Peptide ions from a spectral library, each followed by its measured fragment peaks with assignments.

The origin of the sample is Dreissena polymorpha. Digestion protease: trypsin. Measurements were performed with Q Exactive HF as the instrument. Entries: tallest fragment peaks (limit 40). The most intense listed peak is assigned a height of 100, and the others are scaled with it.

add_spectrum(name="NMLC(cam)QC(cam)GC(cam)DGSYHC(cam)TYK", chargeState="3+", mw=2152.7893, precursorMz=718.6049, m_z=[153.066, 159.059, 170.092, 175.119, 178.064, 181.061, 217.137, 218.096, 229.064, 246.091, 247.145, 272.070, 274.121, 289.096, 298.095, 310.177, 342.145, 359.174, 361.198, 410.207, 411.225, 449.130, 473.241, 571.257, 706.375, 708.312, 709.872, 754.266, 805.440, 809.790, 871.381, 874.476, 892.477, 961.501, 979.505, 1015.430, 1130.459, 1161.620, 1347.511, 1507.543], intensity=[20, 13, 100, 14, 28, 7, 14, 66, 7, 41, 13, 15, 7, 38, 7, 35, 7, 39, 14, 15, 22, 12, 22, 48, 35, 28, 15, 13, 14, 17, 14, 17, 16, 26, 41, 41, 23, 7, 29, 21], ann=["", "", "", "", "", "", "", "a2", "b2-NH3", "b2", "", "", "int LC(cam)", "int C(cam)Q", "", "y2", "b3-NH3", "b3", "", "", "y3", "int C(cam)QC(cam)", "", "y4", "", "y5", "", "", "", "y13-NH3^2+", "y6", "", "", "", "", "y8", "y9", "", "y11", "y12"])
P(correct): 0.99

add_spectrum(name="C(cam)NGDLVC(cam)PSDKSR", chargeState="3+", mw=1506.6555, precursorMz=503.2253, m_z=[110.072, 116.017, 117.103, 129.102, 133.043, 136.076, 144.012, 159.092, 166.061, 167.056, 172.072, 175.119, 185.165, 230.059, 235.119, 258.054, 262.151, 275.080, 286.140, 299.062, 344.976, 345.183, 359.029, 390.246, 415.035, 416.193, 416.687, 425.199, 430.104, 447.128, 505.274, 543.190, 592.306, 671.348, 672.338, 689.358, 832.369, 837.372, 849.387, 948.472], intensity=[9, 14, 7, 37, 69, 16, 7, 7, 8, 19, 6, 16, 6, 19, 15, 8, 9, 10, 14, 58, 10, 18, 7, 33, 15, 10, 10, 22, 13, 12, 9, 9, 20, 7, 7, 100, 9, 7, 40, 11], ann=["", "", "", "", "a1", "", "", "", "", "", "int NG", "y1", "", "", "", "b2-NH3", "y2", "b2", "int GDL", "", "", "y6^2+", "", "y3", "", "y7-H2O^2+", "y7-NH3^2+", "y7^2+", "b4-NH3", "b4", "y4", "b5-NH3", "y5", "y6-H2O", "y6-NH3", "y6", "y7-NH3", "", "y7", ""])
P(correct): 0.99

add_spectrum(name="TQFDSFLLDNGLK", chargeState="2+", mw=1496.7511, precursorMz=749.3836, m_z=[119.082, 120.081, 129.102, 130.086, 136.076, 147.113, 159.092, 171.076, 178.050, 189.086, 195.076, 199.108, 202.118, 212.103, 217.081, 227.102, 230.113, 234.145, 235.108, 263.103, 287.098, 317.218, 332.123, 350.134, 414.235, 431.261, 491.267, 546.289, 568.267, 659.372, 662.288, 772.459, 909.431, 919.527, 1006.556, 1038.472, 1121.585, 1135.524, 1251.641, 1268.652], intensity=[85, 59, 19, 6, 7, 15, 15, 7, 6, 7, 41, 7, 10, 15, 17, 10, 100, 10, 8, 6, 6, 9, 7, 12, 6, 34, 8, 30, 8, 33, 10, 20, 9, 18, 27, 7, 26, 14, 7, 42], ann=["", "immonium F", "y1-H2O", "y1-NH3", "", "y1", "", "", "", "", "", "", "a2", "b2-H2O", "", "", "b2", "", "int SF", "int FD", "int DNG", "y3", "int FDS-H2O", "int FDS", "y4-NH3", "y4", "", "y5", "", "y6", "", "y7", "", "y8", "y9", "", "y10", "", "", "y11"])
P(correct): 0.99

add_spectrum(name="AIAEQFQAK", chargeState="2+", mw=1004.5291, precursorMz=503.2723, m_z=[70.066, 72.081, 84.045, 84.081, 86.097, 91.058, 101.071, 110.072, 120.081, 129.102, 130.086, 147.113, 149.045, 157.133, 159.092, 167.055, 173.092, 175.119, 185.128, 201.087, 204.134, 218.150, 239.095, 262.139, 276.134, 299.061, 329.144, 329.184, 344.976, 346.207, 359.028, 387.168, 415.035, 440.192, 476.217, 493.276, 604.306, 621.335, 750.380, 821.418], intensity=[19, 19, 9, 22, 86, 7, 16, 34, 15, 27, 9, 17, 6, 100, 3, 21, 8, 9, 32, 7, 3, 8, 9, 3, 6, 46, 10, 6, 10, 8, 10, 7, 9, 3, 8, 11, 8, 8, 7, 21], ann=["", "", "immonium E-H2O", "immonium K-NH3", "immonium L/I", "", "immonium Q", "", "immonium F", "y1-H2O", "y1-NH3", "y1", "", "a2", "", "", "int AE-CO", "", "b2", "int AE", "", "y2", "", "", "int QF", "", "int AEQ", "y3-NH3", "", "y3", "", "", "", "", "int AEQF", "y4", "y5-NH3", "y5", "y6", "y7"])
P(correct): 0.99